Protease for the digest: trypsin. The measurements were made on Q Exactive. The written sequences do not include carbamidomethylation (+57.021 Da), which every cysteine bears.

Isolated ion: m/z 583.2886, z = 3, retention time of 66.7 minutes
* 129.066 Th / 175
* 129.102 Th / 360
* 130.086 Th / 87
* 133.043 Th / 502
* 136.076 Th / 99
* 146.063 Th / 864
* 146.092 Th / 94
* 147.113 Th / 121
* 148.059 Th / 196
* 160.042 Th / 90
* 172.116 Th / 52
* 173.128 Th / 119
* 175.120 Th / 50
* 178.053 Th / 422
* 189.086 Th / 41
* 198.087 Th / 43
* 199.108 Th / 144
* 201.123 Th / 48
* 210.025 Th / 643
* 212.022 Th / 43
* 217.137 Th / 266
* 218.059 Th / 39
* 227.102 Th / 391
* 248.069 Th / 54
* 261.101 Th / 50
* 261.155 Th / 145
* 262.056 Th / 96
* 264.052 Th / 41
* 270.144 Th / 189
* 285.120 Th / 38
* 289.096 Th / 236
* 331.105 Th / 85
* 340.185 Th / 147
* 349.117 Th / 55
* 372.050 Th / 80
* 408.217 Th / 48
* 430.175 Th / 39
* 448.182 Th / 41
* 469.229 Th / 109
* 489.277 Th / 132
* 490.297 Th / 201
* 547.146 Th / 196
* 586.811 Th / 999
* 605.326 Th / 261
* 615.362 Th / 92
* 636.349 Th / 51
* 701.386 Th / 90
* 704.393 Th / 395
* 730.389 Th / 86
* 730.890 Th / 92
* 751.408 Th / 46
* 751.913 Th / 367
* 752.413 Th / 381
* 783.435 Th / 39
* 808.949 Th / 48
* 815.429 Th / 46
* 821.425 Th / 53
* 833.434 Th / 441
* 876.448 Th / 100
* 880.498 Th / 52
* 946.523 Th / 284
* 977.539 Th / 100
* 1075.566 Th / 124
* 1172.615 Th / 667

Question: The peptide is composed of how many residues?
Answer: Residues: 17.

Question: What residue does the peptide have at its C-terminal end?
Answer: It is lysine (K).

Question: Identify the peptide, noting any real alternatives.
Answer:
* AGCSTVPEIEVDTKGGK | firm

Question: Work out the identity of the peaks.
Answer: 147.113 (y1) | 261.155 (y3) | 490.297 (y5) | 605.326 (y6) | 704.393 (y7) | 833.434 (y8) | 946.523 (y9) | 1075.566 (y10) | 1172.615 (y11) | 586.811 (y11++) | 636.349 (y12++) | 730.389 (y14++) | 129.066 (b2) | 289.096 (b3) | 129.102 (y1-H2O) | 130.086 (y1-NH3) | 815.429 (y8-H2O) | 408.217 (y8-H2O++) | 261.101 (a3) | 331.105 (int CST-H2O) | 340.185 (int PEI) | 349.117 (int CST) | 469.229 (int PEIE) | 133.043 (C(cam) immonium) | 730.890 (y14++ 13C)

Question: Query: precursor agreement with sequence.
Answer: Theory gives m/z 583.2892; the error is then -1.1 ppm.

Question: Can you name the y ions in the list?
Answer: y1, y3, y5, y6, y7, y8, y9, y10, y11, y12 and y14.